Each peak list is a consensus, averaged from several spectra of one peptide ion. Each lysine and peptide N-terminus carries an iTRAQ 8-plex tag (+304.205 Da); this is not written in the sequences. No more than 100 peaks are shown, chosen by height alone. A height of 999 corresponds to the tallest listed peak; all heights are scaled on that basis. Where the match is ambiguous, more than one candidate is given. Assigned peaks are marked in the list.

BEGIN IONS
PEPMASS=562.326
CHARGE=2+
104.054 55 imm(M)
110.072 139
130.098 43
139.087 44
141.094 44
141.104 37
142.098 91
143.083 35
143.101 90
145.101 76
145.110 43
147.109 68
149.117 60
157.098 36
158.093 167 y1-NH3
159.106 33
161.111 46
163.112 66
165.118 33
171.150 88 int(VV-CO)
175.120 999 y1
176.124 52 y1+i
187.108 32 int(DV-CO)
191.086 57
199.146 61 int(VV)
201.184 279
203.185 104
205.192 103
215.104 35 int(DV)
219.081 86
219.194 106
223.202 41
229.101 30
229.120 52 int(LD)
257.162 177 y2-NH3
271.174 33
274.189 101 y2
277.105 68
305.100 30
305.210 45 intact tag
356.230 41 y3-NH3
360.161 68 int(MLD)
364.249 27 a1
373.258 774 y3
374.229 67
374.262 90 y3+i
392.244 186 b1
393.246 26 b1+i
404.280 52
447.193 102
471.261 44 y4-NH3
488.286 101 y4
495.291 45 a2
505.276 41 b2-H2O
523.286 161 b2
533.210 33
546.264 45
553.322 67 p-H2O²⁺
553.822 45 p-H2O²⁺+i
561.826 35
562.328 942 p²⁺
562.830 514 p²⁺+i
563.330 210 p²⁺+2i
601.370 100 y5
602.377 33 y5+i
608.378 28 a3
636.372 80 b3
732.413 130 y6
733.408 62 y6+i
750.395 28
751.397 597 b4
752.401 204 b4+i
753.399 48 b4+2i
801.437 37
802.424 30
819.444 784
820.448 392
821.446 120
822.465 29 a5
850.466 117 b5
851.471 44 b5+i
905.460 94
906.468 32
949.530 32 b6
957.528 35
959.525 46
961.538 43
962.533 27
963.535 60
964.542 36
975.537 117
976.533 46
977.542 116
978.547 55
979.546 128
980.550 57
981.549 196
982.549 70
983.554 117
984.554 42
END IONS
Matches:
  SMLDVVR (confidence 99%)
Matched intensity: 58%
Bonds covered: 6 of 6
Protein match: Protein GrpE (grpE, P09372)
Protein positions: 129-135
Species: Escherichia coli
Residues the ladder does not order: none

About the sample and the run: Sample: Escherichia coli. The fragments were produced by HCD.